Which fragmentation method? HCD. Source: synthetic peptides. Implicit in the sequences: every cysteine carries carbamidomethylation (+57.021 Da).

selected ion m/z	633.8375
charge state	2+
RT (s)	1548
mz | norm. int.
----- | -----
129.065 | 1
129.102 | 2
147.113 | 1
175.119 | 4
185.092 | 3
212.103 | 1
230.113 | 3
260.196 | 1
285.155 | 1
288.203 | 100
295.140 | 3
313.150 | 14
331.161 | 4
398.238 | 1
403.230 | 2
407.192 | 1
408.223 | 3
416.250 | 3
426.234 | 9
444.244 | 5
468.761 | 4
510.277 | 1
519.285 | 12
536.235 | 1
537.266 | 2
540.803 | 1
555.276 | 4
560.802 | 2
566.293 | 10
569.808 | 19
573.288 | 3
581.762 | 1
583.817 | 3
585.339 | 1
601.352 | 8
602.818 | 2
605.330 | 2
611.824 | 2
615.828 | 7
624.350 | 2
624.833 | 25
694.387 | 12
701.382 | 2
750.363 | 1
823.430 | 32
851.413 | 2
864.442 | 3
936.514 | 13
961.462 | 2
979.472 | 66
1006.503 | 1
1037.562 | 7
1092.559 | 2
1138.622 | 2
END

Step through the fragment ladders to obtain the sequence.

The 2+ precursor at m/z 633.8375 corresponds to a neutral mass of 1265.660 Da.

Series: y; read from: C-terminus; start: water plus a proton (19.018):
y1 175.119: +156.101 = R
y2 288.203: +113.084 = L/I
y3 403.230: +115.027 = D
y4 566.293: +163.063 = Y
y5 694.387: +128.094 = K
y6 823.430: +129.043 = E
y7 936.514: +113.084 = L/I
y8 1037.562: +101.048 = T
What remains between the final y ion and the whole peptide (MH+)? 229.11 = a mass that would fit Q + T

Stepping through the b ions from the N-terminus, beginning from a proton (1.007):
b? 129.065: +128.058 = a mass that would fit Q, or A + G
b? 230.113: +101.048 = T
b? 331.161: +101.048 = T
b? 444.244: +113.083 = L/I
b? 573.288: +129.044 = E
b? 701.382: +128.094 = K
b? 864.442: +163.060 = Y
b? 979.472: +115.030 = D
b? 1092.559: +113.087 = L/I
Between the last b ion and the whole peptide (MH+ - H2O): 156.10 = R

Reading, N- to C-terminus: [128.058 Da]TTLEKYDLR (unresolved stretches are given as masses). Any L could be I.

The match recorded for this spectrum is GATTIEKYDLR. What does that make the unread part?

128.058 Da is GA, whose residues add up to 128.059.
Whole peptide: calculated 1265.662 Da, measured 1265.660.

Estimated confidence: confident, 99%
Peak identities:
| m/z | ion |
|---|---|
| 175.12 | y1 |
| 288.20 | y2 |
| 403.23 | y3 |
| 566.29 | y4 |
| 694.39 | y5 |
| 823.43 | y6 |
| 936.51 | y7 |
| 468.76 | y7++ |
| 1037.56 | y8 |
| 519.29 | y8++ |
| 569.81 | y9++ |
| 605.33 | y10++ |
| 129.07 | b2 |
| 230.11 | b3 |
| 331.16 | b4 |
| 444.24 | b5 |
| 573.29 | b6 |
| 701.38 | b7 |
| 864.44 | b8 |
| 979.47 | b9 |
| 1092.56 | b10 |
| 510.28 | y8-H2O++ |
| 560.80 | y9-H2O++ |
| 212.10 | b3-H2O |
| 313.15 | b4-H2O |
| 426.23 | b5-H2O |
| 555.28 | b6-H2O |
| 961.46 | b9-H2O |
| 416.25 | a5 |
| 624.83 | parent-H2O++ |
| 407.19 | int KYD |
| 536.24 | int EKYD |